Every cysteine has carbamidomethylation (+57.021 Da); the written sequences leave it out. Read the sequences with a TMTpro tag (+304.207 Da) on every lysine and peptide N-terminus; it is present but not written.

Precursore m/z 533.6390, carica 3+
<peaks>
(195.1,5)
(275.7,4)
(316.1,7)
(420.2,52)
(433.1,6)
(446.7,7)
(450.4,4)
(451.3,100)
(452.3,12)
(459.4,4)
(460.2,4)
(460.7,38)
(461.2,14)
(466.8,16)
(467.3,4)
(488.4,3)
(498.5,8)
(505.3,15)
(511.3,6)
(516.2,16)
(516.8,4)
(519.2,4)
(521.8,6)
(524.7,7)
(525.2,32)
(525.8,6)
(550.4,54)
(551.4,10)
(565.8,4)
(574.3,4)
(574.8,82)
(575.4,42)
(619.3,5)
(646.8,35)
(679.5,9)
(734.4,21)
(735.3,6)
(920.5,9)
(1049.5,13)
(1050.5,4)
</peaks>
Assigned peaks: y1 451.3, y2 550.4, y2 2+ 275.7, y3 679.5, b5 734.4, b6 920.5, b6 2+ 460.7, b7 1049.5, b7 2+ 525.2, b8 2+ 574.8, b7-H2O 2+ 516.2, b8-H2O 2+ 565.8, y1 13C 452.3, y2 13C 551.4, b5 13C 735.3, b7 13C 1050.5
Matches:
#1 GVGTDWEVK (0.99)
Mods: only the fixed ones
Intensity explained: 61%
Bond coverage: 4 of 8
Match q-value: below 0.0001
Precursor neutral mass: 1597.895 Da
Order not fixed by the main ion series: G1-D5

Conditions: Sample: Streptomyces formicae. The sample: material: whole-cell biomass; medium: SFM agar; time: 5 days growth. Digested with trypsin. The mass spectrometer used was Orbitrap Eclipse, with CID as the fragmentation method. Fragment tolerance: 0.5 m/z.